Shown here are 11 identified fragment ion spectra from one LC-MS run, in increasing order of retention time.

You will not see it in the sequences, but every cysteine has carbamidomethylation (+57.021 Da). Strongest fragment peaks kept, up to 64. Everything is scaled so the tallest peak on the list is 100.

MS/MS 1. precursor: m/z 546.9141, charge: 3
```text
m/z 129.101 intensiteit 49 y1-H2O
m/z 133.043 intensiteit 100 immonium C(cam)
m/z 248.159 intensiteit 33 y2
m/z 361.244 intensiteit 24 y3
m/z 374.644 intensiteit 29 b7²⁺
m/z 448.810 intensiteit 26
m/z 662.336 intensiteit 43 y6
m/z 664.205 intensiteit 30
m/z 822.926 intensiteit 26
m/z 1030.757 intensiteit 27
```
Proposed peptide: KGDEASCQTDADLTK (90%)
Calculated mass: 1637.7203 Da; Explained intensity: 72%; From protein: 60S ribosomal protein L3 (PHATR_13361, B5Y405); Position in protein: 288-302; Neutral mass: 1637.720 Da

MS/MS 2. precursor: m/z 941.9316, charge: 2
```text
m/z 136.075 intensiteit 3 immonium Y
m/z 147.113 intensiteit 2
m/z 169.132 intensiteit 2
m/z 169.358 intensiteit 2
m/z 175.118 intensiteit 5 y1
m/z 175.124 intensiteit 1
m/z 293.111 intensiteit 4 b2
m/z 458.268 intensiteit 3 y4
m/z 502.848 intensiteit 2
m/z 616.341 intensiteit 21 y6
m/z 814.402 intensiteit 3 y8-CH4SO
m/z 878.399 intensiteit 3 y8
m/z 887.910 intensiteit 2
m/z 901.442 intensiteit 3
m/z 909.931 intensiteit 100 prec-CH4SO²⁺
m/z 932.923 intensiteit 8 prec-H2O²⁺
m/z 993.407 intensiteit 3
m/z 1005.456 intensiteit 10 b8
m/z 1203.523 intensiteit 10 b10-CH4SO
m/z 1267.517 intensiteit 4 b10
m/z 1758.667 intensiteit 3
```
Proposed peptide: YEVVNREDM[Oxidation]DGTPVSR (90%)
Calculated mass: 1881.8527 Da; Explained intensity: 90%; From protein: RNA pseudouridine synthase (PTTT1_LOCUS44102, A0A8J9TW21); Position in protein: 13-28; Neutral mass: 1881.849 Da

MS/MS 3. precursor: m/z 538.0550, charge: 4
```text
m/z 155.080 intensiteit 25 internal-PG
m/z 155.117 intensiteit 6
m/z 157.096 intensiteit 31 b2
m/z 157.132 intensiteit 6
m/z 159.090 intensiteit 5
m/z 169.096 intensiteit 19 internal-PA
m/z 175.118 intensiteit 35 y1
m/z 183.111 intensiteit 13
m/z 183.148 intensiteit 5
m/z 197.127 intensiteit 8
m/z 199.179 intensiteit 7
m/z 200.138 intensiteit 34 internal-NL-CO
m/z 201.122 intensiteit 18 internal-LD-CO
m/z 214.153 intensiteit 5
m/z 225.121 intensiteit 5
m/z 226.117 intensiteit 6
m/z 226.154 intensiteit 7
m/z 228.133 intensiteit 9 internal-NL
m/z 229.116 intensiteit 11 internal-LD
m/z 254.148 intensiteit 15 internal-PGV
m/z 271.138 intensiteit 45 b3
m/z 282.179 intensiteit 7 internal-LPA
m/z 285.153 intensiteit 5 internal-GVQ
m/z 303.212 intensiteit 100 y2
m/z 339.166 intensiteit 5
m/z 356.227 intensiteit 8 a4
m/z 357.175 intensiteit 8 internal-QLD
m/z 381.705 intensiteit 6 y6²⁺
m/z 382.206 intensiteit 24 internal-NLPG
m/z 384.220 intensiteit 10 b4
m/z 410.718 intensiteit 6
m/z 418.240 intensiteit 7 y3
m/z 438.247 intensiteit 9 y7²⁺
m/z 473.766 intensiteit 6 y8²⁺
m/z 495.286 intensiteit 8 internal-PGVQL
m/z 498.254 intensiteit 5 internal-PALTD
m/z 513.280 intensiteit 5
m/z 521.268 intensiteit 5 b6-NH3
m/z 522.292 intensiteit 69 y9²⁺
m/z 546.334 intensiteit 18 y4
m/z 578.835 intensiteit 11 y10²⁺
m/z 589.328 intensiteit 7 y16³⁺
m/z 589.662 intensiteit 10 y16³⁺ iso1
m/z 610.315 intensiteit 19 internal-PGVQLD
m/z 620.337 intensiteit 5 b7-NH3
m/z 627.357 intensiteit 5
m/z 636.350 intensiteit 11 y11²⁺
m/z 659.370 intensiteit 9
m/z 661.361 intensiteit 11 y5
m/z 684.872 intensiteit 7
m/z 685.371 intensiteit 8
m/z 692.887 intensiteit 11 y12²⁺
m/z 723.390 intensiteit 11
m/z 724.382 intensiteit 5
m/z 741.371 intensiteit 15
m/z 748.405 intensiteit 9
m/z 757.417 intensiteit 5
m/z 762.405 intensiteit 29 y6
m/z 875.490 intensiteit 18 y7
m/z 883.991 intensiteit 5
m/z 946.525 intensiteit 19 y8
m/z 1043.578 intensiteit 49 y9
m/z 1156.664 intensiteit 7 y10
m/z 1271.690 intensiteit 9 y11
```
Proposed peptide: GVNLPGVQLDLPALTDKDKR (99%)
Calculated mass: 2148.1903 Da; Explained intensity: 82%; Neutral mass: 2148.191 Da

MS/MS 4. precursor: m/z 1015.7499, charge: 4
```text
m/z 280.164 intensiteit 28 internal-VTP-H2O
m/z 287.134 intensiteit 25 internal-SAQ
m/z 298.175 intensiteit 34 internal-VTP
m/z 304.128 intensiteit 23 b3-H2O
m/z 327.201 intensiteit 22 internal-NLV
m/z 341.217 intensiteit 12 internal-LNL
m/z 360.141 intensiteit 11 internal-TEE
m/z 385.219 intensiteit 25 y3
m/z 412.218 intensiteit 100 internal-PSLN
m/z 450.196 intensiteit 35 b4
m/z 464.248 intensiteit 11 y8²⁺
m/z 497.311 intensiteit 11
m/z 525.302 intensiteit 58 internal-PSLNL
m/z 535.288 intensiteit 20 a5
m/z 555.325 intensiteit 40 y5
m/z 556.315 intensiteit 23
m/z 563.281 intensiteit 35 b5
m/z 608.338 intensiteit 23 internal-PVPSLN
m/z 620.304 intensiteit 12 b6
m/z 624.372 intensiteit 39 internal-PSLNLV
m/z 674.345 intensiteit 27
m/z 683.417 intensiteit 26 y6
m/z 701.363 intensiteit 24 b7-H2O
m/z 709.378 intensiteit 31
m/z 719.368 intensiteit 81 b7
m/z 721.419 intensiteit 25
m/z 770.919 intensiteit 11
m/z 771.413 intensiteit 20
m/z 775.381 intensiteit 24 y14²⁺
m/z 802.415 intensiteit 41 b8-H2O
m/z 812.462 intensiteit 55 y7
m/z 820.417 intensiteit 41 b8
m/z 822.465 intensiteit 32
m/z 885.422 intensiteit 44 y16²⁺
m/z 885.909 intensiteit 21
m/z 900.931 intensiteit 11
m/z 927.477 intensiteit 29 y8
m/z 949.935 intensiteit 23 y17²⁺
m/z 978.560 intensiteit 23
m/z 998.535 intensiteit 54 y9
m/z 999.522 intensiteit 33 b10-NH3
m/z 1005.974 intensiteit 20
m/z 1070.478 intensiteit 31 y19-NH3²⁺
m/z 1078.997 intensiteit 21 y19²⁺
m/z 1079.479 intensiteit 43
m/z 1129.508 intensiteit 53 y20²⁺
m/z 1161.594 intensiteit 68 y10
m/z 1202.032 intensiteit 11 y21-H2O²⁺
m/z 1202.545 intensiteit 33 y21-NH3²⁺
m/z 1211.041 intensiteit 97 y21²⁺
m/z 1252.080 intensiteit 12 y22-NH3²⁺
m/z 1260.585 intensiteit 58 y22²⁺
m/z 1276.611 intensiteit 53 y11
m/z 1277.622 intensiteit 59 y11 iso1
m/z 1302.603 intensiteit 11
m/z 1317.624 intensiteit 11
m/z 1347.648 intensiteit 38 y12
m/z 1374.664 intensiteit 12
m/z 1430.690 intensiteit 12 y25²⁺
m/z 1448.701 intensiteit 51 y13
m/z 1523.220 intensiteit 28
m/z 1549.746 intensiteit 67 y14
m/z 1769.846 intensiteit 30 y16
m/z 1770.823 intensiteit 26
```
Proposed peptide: YSAQLGVTPVPSLNLVYTEEEGYTTADYADEKGLHTK (99%)
Calculated mass: 4058.9637 Da; Explained intensity: 82%; From protein: sulfate adenylyltransferase (PHATRDRAFT_42282, B7GA44); Position in protein: 313-349; Neutral mass: 4058.970 Da

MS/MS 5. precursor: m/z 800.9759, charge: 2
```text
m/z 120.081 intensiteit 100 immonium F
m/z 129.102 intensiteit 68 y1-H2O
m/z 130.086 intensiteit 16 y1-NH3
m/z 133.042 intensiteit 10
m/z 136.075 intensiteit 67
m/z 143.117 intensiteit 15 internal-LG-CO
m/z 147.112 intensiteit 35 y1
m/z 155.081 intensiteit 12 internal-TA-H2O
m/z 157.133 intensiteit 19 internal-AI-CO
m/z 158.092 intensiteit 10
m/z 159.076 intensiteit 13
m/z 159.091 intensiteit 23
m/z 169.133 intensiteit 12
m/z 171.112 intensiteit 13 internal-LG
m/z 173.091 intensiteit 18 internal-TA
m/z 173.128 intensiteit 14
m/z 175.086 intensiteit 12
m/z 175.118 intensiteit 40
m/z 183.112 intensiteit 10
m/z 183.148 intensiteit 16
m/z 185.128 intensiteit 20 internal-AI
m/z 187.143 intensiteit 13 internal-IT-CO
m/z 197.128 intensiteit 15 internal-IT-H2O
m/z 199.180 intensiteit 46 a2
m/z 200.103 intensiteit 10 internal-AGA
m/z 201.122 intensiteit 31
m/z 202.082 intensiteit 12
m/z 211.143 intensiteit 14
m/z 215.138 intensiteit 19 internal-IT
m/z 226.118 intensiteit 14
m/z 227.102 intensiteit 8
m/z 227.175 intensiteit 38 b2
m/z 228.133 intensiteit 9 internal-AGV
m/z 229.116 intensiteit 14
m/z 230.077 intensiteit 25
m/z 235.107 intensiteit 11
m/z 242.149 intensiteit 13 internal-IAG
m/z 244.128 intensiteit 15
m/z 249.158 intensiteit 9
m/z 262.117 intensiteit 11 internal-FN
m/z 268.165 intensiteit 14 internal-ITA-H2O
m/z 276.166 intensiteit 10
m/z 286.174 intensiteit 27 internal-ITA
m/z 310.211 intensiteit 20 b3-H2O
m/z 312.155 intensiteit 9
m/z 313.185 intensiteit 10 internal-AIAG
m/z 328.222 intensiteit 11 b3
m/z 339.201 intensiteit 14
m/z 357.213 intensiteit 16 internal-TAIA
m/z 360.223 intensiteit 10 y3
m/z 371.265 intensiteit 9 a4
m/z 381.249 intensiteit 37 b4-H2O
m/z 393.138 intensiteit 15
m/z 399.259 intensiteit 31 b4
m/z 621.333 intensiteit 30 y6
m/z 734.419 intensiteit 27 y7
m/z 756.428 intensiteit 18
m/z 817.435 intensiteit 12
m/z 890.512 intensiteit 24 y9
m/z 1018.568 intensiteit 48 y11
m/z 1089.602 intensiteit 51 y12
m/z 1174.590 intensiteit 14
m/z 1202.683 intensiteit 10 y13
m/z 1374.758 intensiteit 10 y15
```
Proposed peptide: IITAIAGAGVLGGFNVK (99%)
Calculated mass: 1599.9348 Da; Explained intensity: 65%; From protein: SET domain-containing protein (PHATRDRAFT_42590, B7FNU8); Position in protein: 123-139; Neutral mass: 1599.937 Da

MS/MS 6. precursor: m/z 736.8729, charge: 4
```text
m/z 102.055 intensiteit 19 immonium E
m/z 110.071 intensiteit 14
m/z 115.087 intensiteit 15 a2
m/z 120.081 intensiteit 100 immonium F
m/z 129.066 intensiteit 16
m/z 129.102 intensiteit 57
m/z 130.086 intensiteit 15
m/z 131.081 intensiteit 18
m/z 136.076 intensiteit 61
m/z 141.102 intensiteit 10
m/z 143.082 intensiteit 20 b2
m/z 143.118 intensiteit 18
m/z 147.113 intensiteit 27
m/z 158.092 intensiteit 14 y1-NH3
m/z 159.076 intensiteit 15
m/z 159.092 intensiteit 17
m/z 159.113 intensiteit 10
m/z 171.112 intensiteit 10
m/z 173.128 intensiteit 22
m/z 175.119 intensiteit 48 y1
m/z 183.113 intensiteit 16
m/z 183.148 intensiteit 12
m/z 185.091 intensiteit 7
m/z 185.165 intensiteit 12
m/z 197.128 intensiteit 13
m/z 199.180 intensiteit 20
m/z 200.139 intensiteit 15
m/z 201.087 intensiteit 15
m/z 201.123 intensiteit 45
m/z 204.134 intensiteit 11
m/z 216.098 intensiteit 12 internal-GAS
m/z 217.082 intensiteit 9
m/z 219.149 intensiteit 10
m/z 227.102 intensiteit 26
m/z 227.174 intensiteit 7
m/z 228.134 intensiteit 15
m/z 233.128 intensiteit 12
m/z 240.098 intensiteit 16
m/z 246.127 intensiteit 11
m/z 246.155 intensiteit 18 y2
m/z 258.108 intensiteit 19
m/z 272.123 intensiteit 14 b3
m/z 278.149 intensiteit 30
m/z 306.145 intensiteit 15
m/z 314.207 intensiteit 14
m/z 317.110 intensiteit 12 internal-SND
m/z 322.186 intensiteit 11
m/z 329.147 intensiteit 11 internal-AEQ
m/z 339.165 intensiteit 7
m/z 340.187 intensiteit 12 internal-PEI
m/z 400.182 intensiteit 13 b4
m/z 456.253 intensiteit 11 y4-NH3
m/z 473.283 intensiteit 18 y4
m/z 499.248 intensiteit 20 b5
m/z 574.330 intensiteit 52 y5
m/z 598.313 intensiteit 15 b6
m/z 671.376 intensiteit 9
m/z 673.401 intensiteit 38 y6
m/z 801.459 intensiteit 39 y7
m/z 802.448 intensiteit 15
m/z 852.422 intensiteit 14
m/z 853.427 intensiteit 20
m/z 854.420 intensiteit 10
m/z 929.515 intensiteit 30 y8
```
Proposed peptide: AAEQVVFGDPEITTGASNDLQQVTNIAR (90%)
Calculated mass: 2943.4574 Da; Explained intensity: 42%; From protein: ATP-dependent zinc metalloprotease FtsH (ftsH, A0A6B9XNC3); Position in protein: 501-528; Neutral mass: 2943.462 Da

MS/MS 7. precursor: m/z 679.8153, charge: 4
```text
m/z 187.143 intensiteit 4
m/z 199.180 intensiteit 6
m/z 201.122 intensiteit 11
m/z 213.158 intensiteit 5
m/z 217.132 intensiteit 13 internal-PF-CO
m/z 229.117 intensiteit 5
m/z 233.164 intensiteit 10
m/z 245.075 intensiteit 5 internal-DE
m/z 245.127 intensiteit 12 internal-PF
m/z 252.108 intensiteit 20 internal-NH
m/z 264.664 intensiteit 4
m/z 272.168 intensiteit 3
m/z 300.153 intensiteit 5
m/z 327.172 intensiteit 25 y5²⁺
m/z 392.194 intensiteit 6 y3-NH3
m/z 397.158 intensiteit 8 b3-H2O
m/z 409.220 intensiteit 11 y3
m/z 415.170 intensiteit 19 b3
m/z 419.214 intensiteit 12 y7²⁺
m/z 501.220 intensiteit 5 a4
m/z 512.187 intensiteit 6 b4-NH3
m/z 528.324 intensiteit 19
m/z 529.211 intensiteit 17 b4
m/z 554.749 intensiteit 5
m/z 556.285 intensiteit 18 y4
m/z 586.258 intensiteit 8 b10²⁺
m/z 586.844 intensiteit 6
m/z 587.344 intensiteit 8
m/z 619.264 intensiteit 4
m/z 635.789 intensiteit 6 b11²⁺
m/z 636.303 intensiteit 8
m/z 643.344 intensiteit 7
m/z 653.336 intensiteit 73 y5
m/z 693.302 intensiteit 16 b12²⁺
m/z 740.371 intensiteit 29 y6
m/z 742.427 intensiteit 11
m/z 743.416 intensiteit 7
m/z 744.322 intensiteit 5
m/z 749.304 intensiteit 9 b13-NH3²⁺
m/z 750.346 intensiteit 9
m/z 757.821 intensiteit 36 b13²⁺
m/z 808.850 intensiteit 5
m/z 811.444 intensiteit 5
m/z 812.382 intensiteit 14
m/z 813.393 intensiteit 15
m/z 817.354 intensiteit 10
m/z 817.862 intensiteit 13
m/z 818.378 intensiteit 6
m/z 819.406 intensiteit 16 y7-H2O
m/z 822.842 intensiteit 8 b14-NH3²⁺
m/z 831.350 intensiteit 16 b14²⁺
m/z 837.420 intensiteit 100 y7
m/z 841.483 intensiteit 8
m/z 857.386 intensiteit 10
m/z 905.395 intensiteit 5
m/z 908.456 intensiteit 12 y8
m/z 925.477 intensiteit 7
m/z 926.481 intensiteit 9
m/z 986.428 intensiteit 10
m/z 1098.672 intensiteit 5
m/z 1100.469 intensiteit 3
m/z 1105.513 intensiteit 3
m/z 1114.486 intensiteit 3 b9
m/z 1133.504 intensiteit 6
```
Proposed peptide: YNHNPFFGHGVDEFFAPSPFFSR (99%)
Calculated mass: 2715.2295 Da; Explained intensity: 65%; From protein: SHSP domain-containing protein (PTTT1_LOCUS29852, A0A8J9X3Q3); Position in protein: 6-28; Neutral mass: 2715.232 Da
Likely interfering peptide: VLHEEFGIVEGLMTTIHAGTATQLVVDGPAKR (5+, m/z 678.76): b2 213.158, y5 528.324, y6 643.344, y8 841.483, b8 925.477

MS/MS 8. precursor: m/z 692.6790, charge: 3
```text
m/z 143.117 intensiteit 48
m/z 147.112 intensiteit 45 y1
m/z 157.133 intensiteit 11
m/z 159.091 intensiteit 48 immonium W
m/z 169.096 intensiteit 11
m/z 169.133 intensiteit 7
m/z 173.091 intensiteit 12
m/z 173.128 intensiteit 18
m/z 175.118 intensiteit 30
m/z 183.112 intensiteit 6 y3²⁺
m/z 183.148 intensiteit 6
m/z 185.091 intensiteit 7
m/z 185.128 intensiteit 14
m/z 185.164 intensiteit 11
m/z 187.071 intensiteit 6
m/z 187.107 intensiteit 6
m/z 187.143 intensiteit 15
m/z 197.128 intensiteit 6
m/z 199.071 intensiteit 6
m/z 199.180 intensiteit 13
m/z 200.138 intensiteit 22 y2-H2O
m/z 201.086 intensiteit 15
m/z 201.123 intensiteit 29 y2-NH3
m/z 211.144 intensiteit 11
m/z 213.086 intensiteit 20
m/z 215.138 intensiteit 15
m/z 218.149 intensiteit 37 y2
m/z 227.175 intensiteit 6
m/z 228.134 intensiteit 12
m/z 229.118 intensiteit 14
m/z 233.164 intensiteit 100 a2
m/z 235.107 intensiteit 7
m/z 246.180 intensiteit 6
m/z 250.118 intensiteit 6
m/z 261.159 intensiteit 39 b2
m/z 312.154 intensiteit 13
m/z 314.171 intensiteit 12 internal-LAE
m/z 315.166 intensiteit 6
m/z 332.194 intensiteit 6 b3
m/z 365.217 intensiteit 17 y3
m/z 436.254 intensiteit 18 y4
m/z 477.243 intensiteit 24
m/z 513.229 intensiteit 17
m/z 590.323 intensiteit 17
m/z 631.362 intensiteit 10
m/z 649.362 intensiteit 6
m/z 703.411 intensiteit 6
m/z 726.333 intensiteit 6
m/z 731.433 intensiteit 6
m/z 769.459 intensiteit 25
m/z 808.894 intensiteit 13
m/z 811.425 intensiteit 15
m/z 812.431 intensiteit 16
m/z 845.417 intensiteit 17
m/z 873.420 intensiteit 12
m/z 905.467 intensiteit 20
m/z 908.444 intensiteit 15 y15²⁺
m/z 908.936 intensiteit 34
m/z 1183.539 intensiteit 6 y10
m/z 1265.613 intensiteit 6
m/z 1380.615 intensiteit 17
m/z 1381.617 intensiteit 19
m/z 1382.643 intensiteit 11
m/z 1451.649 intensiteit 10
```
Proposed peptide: FLAELYRPDYWADAFAK (90%)
Calculated mass: 2075.0153 Da; Explained intensity: 38%; From protein: alpha-L-fucosidase (PTTT1_LOCUS22677, A0A8J9X3G1); Position in protein: 111-127; Neutral mass: 2075.015 Da

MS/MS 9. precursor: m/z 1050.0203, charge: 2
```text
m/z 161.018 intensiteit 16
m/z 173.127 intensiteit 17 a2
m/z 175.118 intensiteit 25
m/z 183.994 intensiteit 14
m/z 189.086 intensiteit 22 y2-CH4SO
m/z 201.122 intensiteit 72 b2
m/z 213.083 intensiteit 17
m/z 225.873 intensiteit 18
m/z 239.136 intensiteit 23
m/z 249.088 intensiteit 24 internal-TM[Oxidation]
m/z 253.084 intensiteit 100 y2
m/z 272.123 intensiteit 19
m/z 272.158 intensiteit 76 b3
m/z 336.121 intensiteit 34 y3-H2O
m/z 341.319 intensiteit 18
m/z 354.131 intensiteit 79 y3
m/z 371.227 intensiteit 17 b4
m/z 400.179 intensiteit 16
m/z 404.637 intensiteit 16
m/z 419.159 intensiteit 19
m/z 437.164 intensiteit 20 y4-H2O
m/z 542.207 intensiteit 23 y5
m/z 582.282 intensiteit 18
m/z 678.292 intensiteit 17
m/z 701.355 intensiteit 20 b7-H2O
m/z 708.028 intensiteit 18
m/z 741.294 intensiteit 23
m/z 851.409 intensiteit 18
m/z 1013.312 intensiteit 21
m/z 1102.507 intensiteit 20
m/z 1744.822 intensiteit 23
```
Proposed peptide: SIAVSNFLELGNLAGASTTM[Oxidation]S (90%)
Calculated mass: 2098.0252 Da; Explained intensity: 58%; From protein: Immune mapped protein 2 N-terminal domain-containing protein (PTTT1_LOCUS31481, A0A8J9S891); Position in protein: 167-187; Neutral mass: 2098.026 Da

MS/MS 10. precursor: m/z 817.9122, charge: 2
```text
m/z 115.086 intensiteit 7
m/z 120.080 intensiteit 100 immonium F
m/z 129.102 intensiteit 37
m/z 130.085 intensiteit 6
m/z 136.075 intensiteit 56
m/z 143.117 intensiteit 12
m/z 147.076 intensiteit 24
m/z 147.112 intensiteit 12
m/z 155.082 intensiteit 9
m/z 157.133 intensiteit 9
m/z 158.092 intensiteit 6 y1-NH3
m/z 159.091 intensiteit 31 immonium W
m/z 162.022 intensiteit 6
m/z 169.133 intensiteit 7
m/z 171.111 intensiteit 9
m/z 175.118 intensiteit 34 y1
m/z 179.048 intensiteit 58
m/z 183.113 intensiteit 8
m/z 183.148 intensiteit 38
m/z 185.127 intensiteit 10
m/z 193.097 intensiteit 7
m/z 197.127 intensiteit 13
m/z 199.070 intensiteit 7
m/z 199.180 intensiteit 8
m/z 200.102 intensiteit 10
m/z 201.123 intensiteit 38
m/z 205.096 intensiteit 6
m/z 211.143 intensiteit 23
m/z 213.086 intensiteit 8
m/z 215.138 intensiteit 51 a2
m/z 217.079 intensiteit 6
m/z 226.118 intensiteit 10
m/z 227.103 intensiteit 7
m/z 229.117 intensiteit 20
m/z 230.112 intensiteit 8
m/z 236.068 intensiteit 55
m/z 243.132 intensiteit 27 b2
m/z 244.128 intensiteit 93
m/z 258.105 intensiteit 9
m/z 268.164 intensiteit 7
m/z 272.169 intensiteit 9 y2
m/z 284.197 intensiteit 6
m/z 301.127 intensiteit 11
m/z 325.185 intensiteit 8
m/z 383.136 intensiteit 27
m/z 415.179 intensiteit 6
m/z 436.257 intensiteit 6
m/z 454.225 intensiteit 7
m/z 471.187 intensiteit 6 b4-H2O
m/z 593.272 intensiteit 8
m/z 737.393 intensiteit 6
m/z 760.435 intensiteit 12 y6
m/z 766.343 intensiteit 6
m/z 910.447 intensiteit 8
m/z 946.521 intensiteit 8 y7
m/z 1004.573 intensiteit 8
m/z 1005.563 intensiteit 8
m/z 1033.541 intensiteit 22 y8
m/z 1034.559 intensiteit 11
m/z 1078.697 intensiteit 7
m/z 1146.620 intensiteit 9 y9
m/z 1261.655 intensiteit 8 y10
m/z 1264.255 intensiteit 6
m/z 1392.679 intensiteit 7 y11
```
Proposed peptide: EIMDLSWLEFVPR (90%)
Calculated mass: 1633.8174 Da; Explained intensity: 30%; From protein: Uncharacterized protein (PTTT1_LOCUS26012, A0A8J9X435); Position in protein: 95-107; Neutral mass: 1633.810 Da

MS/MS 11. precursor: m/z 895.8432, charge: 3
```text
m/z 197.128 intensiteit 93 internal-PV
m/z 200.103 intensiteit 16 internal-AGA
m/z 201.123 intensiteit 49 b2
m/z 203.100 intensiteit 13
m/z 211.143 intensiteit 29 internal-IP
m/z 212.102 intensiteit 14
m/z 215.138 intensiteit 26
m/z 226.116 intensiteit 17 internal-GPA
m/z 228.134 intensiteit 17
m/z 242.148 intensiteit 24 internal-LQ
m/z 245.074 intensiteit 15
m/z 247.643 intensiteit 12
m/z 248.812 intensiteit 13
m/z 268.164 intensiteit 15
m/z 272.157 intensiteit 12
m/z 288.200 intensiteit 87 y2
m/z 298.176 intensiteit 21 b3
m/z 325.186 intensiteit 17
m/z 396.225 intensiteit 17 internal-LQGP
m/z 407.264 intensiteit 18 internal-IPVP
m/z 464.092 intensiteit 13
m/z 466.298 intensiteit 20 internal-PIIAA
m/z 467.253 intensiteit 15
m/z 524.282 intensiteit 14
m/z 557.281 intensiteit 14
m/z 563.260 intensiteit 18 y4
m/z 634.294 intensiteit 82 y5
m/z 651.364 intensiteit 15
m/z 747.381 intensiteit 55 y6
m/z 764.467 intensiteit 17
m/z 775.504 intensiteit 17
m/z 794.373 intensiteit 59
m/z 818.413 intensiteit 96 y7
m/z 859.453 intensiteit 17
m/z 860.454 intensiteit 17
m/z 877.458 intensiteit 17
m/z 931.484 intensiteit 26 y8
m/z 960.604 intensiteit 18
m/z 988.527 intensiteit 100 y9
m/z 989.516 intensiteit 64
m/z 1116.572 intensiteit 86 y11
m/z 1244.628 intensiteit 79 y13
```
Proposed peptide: SIPVPIIAALQGPAIGAGAGLALACDLR (90%)
Calculated mass: 2684.5047 Da; Explained intensity: 67%; From protein: Enoyl-CoA hydratase (PTTT1_LOCUS11109, A0A8J9SHC4); Position in protein: 136-163; Neutral mass: 2684.508 Da

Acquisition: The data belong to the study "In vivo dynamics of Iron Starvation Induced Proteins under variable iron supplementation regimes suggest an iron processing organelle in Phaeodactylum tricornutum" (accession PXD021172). The biological material was derived from Phaeodactylum tricornutum. Sample details: material: cells. The peptides result from digestion with trypsin. Acquisition instrument: Q Exactive Plus.